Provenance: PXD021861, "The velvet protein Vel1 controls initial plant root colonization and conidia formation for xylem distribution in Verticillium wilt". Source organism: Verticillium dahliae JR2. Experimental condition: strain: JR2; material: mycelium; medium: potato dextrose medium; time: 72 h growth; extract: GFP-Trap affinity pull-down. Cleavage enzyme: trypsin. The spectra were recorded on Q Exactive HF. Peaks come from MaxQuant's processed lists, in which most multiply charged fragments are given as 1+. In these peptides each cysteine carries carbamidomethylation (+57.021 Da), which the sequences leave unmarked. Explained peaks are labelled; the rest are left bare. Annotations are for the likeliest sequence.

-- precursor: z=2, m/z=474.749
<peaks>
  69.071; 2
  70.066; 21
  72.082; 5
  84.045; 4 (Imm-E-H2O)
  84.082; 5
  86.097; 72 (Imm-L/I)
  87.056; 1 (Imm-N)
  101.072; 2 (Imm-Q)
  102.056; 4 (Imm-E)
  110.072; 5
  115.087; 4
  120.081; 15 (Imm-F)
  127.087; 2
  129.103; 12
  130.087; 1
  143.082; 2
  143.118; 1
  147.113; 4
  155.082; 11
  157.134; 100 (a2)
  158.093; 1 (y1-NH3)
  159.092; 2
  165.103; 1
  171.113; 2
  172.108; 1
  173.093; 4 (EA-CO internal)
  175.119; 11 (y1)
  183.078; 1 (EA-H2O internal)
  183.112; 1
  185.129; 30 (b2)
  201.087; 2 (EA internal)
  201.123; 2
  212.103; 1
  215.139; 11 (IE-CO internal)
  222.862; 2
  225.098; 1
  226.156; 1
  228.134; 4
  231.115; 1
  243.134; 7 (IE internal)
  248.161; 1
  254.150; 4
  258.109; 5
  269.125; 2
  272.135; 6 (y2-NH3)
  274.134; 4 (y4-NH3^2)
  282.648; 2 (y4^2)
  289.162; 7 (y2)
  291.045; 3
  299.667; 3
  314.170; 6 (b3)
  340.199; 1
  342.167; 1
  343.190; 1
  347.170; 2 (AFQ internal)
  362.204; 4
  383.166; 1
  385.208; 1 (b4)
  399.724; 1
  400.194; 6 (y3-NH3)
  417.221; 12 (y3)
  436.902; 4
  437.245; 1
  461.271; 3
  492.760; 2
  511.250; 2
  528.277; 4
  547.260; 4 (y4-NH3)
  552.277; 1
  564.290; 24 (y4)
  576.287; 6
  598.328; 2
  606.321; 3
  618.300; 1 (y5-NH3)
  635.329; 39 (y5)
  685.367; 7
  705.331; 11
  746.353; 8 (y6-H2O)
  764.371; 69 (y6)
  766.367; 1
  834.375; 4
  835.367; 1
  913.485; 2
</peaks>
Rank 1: AIEAFQNR (secure)
Mods: none
Chemical formula: C41H65N13O13
Monoisotopic mass: 947.4825 Da
Explained intensity: 72%
Bond coverage: 6 of 7
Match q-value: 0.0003
Species: Verticillium dahliae
Order not fixed by the main ion series: A1-I2